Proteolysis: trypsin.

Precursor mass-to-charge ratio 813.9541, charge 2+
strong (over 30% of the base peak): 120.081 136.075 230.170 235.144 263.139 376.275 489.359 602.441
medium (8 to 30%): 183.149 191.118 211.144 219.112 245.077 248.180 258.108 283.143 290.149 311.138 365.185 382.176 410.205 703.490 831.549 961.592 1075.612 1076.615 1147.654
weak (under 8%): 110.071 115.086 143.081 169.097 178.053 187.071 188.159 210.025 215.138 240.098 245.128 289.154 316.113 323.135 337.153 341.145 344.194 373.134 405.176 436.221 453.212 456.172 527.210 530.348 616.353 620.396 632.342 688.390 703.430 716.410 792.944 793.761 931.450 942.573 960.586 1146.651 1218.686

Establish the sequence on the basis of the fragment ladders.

Charge 2+ and m/z 813.9541 put the neutral mass of the precursor at 1625.894 Da.

y ions in order from the C-terminus, measured from water plus a proton (19.018):
y1 376.275: +357.257 = K(+229.16)
y2 489.359: +113.084 = L/I
y3 602.441: +113.082 = L/I
y4 703.490: +101.049 = T
y5 831.549: +128.059 = Q
y6 960.586: +129.037 = E
y7 1075.612: +115.026 = D
y8 1146.651: +71.039 = A
MH+ exceeds the last y ion by 480.25, corresponding to a gap (residues unknown)

In the b series, reading runs from the N-terminus and begins at a proton (1.007):
b2 263.139: +262.132 = a gap consistent with V + Y
b3 410.205: +147.066 = F

Joining the ladders at b 410.205 and y 1146.651: 71.05 = A

Sequence with mass gaps: [262.132]FAADEQTLLK(+229.16). L stands for leucine or isoleucine, which have the same mass.

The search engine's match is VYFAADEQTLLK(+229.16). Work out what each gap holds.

The gap of 262.132 is VY, calculated 262.132.
Peptide mass: 1625.887 Da (calculated).

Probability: 0.99
Assignments:
internal-AA-CO: 115.086
Imm-F: 120.081
Imm-Y: 136.075
internal-AA: 143.081
internal-AD: 187.071
internal-FA-CO: 191.118
internal-TL: 215.138
internal-FA: 219.112
whole tag: 230.170
a2: 235.144
internal-EQ-H2O: 240.098
internal-DE: 245.077
b2-H2O: 245.128
internal-EQ: 258.108
b2: 263.139
internal-YF-CO: 283.143
internal-FAA: 290.149
internal-YF: 311.138
internal-ADE: 316.113
internal-DEQ: 373.134
y1: 376.275
internal-YFA: 382.176
internal-FAAD: 405.176
b3: 410.205
internal-YFAA: 453.212
y2: 489.359
y3: 602.441
y4: 703.490
y5: 831.549
y6-H2O: 942.573
y6: 960.586
y7: 1075.612
y7 isotope: 1076.615
y8: 1146.651